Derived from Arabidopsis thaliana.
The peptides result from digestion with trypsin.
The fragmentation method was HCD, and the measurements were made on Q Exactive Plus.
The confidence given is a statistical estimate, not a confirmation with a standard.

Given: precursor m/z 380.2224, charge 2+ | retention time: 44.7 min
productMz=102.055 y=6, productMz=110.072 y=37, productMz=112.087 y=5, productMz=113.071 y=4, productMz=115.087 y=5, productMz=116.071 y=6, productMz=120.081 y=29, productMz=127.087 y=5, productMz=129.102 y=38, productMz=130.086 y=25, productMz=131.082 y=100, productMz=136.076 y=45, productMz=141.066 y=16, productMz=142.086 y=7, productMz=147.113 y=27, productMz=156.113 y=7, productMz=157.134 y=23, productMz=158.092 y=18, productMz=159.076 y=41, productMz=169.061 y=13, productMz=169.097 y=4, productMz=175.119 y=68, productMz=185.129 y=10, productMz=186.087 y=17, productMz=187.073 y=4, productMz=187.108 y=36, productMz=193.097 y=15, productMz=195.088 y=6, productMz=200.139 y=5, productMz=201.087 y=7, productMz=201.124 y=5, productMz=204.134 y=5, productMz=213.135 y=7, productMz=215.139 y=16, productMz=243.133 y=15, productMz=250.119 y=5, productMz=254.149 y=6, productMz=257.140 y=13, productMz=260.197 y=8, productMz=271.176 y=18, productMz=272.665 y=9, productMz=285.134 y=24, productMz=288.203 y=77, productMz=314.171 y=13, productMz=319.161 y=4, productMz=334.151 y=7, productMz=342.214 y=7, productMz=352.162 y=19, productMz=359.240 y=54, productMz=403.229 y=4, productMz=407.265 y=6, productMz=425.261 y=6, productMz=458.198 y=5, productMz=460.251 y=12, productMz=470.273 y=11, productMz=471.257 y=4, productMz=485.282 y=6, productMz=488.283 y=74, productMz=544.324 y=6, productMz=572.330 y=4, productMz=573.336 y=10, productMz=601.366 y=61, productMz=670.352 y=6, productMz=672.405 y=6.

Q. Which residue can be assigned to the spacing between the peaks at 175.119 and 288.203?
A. Difference 113.084, in line with leucine or isoleucine (L/I) (residue mass 113.084).

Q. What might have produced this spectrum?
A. SALEAIR (0.98)

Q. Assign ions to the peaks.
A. y1 = 175.119; y2 = 288.203; y3 = 359.240; y4 = 488.283; y5 = 601.366; y6 = 672.405; b2 = 159.076; y1-17 = 158.092; y2-17 = 271.176; y3-17 = 342.214; y4-18 = 470.273; y4-17 = 471.257; b2-18 = 141.066; b3-18 = 254.149; a2 = 131.082; internal AL-28 = 157.134; internal AL = 185.129; internal EA = 201.087; internal LE-28 = 215.139; internal LE = 243.133; internal ALE = 314.171; E immonium = 102.055; R-17 immonium = 112.087

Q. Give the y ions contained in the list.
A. y1, y2, y3, y4, y5 and y6.